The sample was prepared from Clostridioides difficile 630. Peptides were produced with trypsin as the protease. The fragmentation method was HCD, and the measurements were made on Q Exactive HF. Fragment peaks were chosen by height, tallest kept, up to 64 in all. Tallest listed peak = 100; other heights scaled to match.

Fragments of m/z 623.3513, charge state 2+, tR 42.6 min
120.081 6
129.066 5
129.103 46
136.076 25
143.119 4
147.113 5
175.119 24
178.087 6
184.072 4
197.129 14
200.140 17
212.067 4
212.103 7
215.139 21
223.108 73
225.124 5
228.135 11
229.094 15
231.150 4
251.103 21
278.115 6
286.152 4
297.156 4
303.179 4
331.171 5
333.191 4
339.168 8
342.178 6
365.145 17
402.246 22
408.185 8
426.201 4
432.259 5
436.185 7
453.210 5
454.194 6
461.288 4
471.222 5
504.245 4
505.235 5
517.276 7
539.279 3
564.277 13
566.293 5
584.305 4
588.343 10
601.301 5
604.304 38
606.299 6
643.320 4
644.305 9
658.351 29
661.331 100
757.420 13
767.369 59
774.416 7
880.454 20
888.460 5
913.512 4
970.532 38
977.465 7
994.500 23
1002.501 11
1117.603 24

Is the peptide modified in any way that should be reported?
Nope.

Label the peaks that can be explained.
[(175.119, "y1 +R"), (432.259, "y4 +VAS"), (658.351, "y6 +PE"), (757.420, "y7 +V"), (970.532, "y10 +GGV"), (1117.603, "y11 +F"), (333.191, "b3 +KFG"), (588.343, "b6 +GVV"), (913.512, "b9 +PEV"), (120.081, "F immonium")]

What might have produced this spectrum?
{"KFGGVVPEVASR": "99%"}
Likely co-fragmented peptide: EINNLPPYER (2+), giving b4 471.222, y4 564.277, b5 584.305, y5 661.331, y6 774.416, y7 888.460, y8 1002.501